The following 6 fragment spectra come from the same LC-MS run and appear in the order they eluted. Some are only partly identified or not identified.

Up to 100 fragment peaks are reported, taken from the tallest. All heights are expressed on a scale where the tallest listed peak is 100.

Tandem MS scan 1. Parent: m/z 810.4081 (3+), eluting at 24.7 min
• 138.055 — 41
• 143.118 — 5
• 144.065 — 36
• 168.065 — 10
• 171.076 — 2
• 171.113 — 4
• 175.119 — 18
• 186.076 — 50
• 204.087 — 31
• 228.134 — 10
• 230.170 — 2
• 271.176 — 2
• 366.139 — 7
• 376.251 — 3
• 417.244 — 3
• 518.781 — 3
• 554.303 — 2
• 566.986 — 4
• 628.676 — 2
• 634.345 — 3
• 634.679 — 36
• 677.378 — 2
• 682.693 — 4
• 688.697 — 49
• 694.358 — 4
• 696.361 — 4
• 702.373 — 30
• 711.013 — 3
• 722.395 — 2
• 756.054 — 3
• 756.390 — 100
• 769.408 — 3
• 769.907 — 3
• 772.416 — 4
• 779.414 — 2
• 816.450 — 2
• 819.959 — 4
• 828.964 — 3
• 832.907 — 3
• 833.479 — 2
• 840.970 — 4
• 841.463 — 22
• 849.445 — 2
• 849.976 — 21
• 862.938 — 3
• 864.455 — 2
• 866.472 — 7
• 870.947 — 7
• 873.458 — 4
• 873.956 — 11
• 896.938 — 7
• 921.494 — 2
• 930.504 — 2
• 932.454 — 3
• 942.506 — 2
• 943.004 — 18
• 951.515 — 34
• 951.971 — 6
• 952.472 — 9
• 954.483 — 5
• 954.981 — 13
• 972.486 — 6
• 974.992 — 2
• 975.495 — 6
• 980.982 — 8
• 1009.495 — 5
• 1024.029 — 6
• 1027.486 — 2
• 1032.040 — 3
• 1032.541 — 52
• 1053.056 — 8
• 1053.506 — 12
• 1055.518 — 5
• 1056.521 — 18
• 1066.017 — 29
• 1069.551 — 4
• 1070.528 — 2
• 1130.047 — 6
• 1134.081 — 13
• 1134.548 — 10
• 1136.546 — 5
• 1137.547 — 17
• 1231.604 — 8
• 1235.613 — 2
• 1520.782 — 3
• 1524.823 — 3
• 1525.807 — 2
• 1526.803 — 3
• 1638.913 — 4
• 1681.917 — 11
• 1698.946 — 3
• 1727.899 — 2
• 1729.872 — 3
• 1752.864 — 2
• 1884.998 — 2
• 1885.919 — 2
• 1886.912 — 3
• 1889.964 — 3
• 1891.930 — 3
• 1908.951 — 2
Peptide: (tmtpro)-AATERPLGPPTER, carrying O-linked sugar of composition HexNAc2Hex2 (+730.264 Da) at an undetermined site 90%
Marked peaks:
mz,ion
186.076,HexNAc-H2O
138.055,HexNAc fragment
144.065,HexNAc fragment
634.679,Y1^3
951.515,Y1^2
204.087,HexNAc
849.976,Y0^2
175.119,y1
168.065,HexNAc-2H2O
866.472,y8
366.139,HexHexNAc
566.986,Y0^3
417.244,b5^2
376.251,b1
1698.946,Y0
1524.823,b12
677.378,b4
816.450,b5-17
833.479,b5
849.445,y8-17

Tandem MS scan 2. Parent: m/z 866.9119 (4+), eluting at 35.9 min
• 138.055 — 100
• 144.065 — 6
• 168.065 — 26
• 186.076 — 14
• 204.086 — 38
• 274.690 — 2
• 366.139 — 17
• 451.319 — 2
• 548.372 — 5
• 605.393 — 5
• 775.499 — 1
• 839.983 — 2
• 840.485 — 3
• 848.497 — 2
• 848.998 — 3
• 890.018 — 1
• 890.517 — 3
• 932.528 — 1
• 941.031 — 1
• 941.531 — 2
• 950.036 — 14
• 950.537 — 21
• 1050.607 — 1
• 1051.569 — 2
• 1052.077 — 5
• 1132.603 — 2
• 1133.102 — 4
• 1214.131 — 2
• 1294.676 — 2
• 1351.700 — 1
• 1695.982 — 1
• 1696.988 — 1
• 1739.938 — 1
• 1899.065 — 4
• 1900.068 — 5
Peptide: (tmtpro)-NNITSSGIGPK(tmtpro) with an N-glycan of about 1769 Da, composition not settled 90%
Marked peaks:
mz,ion
138.055,HexNAc fragment
204.086,HexNAc
168.065,HexNAc-2H2O
950.537,Y1^2 M+1
366.139,HexHexNAc
186.076,HexNAc-H2O
950.036,Y1^2
144.065,HexNAc fragment
605.393,y3
1900.068,Y1 M+1
548.372,y2
1052.077,Y2^2 M+1
1133.102,Y3^2 M+1
1899.065,Y1
848.998,Y0^2 M+1
1051.569,Y2^2
451.319,y1
848.497,Y0^2
1132.603,Y3^2
274.690,y2^2
1696.988,Y0 M+1
1050.607,y8
1695.982,Y0
775.499,y5
932.528,y7-17

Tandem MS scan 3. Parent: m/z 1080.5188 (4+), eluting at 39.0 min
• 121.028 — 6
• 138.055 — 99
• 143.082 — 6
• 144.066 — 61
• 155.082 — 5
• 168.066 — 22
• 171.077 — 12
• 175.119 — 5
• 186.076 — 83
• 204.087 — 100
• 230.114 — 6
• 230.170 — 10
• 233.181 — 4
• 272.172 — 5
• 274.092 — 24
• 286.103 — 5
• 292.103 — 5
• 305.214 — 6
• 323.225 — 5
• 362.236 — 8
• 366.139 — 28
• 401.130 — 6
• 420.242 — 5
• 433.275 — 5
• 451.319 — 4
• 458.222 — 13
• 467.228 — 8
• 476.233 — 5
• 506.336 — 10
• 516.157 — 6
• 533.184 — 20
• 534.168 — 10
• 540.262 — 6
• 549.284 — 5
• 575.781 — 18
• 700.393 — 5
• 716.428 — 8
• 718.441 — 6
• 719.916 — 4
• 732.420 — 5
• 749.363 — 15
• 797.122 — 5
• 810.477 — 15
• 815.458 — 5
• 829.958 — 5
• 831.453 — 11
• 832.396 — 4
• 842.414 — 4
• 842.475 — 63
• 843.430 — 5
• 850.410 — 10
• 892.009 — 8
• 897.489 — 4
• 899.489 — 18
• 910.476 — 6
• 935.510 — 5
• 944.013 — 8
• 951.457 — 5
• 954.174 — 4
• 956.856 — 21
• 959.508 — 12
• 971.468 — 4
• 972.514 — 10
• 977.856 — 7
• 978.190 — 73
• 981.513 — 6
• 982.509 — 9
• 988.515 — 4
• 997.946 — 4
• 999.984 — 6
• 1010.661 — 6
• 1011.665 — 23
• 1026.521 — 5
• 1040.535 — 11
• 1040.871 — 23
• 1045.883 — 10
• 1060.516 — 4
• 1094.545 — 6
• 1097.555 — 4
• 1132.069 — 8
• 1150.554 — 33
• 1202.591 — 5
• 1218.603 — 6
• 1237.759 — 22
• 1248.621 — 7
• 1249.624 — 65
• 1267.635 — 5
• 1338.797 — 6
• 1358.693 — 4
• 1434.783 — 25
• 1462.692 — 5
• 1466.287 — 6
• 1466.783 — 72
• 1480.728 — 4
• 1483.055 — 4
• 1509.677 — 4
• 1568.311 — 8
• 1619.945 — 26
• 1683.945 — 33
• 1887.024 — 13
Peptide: (tmtpro)-DEAETTQAVPTM(ox)TPEPPIK(tmtpro)PR plus O-linked sugar of composition HexNAc3Hex3NeuAc1 (+1386.492 Da), site not determined 90%
Marked peaks:
mz,ion
204.087,HexNAc
138.055,HexNAc fragment
186.076,HexNAc-H2O
978.190,Y0^3
1466.783,Y0^2
1249.624,b9
842.475,y12^2
144.066,HexNAc fragment
1150.554,b8
1683.945,y12
366.139,HexHexNAc
1619.945,y12-64
274.092,NeuAc-H2O
1011.665,y6
1237.759,y8
168.066,HexNAc-2H2O
810.477,y12-64^2
749.363,b4
1045.883,Y1^3
850.410,b5
506.336,y6^2
892.009,y13^2
1568.311,Y1^2
230.114,int TQ
1338.797,y9
305.214,intact tag
175.119,y1
292.103,NeuAc
549.284,b2
951.457,b6
272.172,y2
420.242,b1
832.396,b5-18

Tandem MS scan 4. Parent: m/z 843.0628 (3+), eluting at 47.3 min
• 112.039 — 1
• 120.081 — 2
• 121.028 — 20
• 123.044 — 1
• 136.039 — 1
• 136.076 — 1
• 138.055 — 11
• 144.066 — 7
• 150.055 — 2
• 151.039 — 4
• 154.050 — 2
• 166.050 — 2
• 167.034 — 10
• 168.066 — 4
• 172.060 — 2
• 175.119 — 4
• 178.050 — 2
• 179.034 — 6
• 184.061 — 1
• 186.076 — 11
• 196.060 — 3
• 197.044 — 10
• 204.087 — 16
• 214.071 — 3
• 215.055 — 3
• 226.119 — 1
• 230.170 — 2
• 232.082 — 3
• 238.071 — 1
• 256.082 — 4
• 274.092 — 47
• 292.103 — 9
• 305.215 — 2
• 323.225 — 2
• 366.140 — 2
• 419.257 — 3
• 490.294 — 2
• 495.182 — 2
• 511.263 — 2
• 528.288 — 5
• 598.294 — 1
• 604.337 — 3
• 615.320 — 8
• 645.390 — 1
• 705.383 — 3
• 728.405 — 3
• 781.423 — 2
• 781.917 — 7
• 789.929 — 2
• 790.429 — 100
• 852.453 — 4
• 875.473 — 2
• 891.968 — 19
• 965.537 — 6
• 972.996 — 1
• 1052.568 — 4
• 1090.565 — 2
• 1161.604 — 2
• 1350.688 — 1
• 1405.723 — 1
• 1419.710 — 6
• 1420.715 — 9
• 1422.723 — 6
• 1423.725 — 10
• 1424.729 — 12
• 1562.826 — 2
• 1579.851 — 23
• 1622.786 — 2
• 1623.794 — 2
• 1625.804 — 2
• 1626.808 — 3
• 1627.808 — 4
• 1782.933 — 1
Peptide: (tmtpro)-NANTFISPQQR + O-linked sugar of composition HexNAc1Hex1NeuAc2 (+947.323 Da) (site open) 90%
Marked peaks:
mz,ion
790.429,Y0^2
274.092,NeuAc-H2O
1579.851,Y0
891.968,Y1^2
204.087,HexNAc
138.055,HexNAc fragment
186.076,HexNAc-H2O
292.103,NeuAc
615.320,y5
144.066,HexNAc fragment
965.537,b6
528.288,y4
175.119,y1
852.453,b5
1052.568,b7
168.066,HexNAc-2H2O
419.257,b1
705.383,b4
604.337,b3
728.405,y6
120.081,immonium F
511.263,y4-17
366.140,HexHexNAc
490.294,b2
1161.604,y10
1090.565,y9
305.215,intact tag
875.473,y7
598.294,y5-17
1782.933,Y1
226.119,int PQ

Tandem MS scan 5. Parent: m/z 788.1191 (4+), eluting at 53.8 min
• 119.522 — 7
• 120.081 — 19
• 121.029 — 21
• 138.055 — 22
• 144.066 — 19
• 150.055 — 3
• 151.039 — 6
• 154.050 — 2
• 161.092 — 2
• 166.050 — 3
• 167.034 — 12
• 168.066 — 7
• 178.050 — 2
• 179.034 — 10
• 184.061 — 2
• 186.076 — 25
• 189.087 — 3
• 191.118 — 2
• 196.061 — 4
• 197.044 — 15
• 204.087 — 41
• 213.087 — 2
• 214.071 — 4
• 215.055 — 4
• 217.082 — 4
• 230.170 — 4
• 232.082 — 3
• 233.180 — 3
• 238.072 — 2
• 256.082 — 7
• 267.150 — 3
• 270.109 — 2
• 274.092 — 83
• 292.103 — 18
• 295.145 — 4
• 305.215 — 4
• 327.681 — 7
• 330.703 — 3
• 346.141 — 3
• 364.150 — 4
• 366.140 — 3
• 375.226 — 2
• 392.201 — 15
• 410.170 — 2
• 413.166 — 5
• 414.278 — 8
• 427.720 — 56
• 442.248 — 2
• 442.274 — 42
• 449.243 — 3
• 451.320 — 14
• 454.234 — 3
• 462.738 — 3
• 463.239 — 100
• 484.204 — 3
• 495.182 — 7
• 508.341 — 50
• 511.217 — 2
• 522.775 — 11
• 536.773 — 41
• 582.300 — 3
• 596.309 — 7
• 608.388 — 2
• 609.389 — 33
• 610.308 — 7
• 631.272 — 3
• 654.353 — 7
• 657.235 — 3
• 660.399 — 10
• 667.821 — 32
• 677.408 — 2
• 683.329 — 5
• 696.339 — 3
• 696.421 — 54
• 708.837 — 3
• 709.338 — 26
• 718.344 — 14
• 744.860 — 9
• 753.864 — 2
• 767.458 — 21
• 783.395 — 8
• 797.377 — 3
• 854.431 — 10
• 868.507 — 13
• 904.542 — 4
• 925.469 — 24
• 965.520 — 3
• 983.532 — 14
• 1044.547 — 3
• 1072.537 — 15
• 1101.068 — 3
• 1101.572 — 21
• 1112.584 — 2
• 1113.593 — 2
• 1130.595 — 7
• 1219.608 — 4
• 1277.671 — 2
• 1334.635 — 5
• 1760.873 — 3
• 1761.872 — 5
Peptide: (tmtpro)-HPDEAAFFDTASTGK(tmtpro) with O-linked sugar of composition HexNAc1Hex1NeuAc2 (+947.323 Da); the site is not settled 90%
Marked peaks:
mz,ion
463.239,b6^2
274.092,NeuAc-H2O
427.720,b5^2
696.421,y4
508.341,y2
442.274,b1
204.087,HexNAc
536.773,b7^2
609.389,y3
667.821,b9^2
709.338,b10-18^2
186.076,HexNAc-H2O
925.469,b6
138.055,HexNAc fragment
767.458,y5
1101.572,Y0^2
144.066,HexNAc fragment
120.081,immonium F
292.103,NeuAc
1072.537,b7
392.201,b4^2
983.532,y7
451.320,y1
718.344,b10^2
868.507,y6
854.431,b5
744.860,b11-18^2
783.395,b4
414.278,a1
327.681,b3^2
610.308,b8^2
1130.595,y8
168.066,HexNAc-2H2O
654.353,b3
413.166,int PDEA
1334.635,b9
1761.872,y14 M+1
305.215,intact tag
364.150,int FDT
295.145,int FF
1219.608,b8
217.082,int DT
657.235,HexHexNAcNeuAc
1760.873,y14
965.520,y7-18
484.204,int PDEAA
631.272,int PDEAAF
267.150,int FF-28
797.377,b12^2
454.234,b6-18^2
366.140,HexHexNAc
1044.547,a7
189.087,int ST
346.141,int FDT-18
1113.593,y8-18 M+1
1112.584,y8-18
161.092,int ST-28
753.864,b11^2
213.087,int PD
1277.671,y9
410.170,int FFD
511.217,int FFDT
375.226,y5-18^2

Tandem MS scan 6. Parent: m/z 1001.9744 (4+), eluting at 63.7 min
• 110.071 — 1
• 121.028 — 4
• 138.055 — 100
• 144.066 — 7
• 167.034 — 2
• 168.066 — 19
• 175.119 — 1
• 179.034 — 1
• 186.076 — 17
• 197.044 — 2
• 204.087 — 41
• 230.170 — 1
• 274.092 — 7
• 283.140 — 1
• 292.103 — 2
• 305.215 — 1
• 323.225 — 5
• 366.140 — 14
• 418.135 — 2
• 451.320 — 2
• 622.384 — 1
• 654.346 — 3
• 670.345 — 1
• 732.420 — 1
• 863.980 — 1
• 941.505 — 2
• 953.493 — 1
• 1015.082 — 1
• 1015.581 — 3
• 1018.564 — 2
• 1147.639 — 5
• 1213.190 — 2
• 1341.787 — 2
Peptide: not identified

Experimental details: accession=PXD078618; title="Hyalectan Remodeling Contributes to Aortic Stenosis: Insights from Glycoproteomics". Sample species: Homo sapiens. Glycoproteomic profiling of human aortic valve leaflets to study extracellular matrix and proteoglycan (hyalectan) remodeling in calcific aortic valve disease. Control valves from transplant donors were compared with noncalcified and calcified regions of diseased valves, multiplexed by TMTpro labelling with a pooled reference channel. Guanidine HCl extracts of valve leaflets; reduction, alkylation, trypsin/LysC digestion, C18 cleanup, TMTpro 16plex labelling, HILIC-Z glycopeptide enrichment into 16 fractions; nanoLC C18 on Orbitrap Ascend with HCD-alt-EThcD. Experimental condition: material: aortic valve leaflet; extract: guanidine HCl extract, glycopeptide enriched (HILIC-Z); multiplexed groups: control valve, noncalcified and calcified regions of diseased valve, pooled reference. Proteolytic enzyme: trypsin. The peptide ions were fragmented by HCD; the mass spectrometer was Orbitrap Ascend.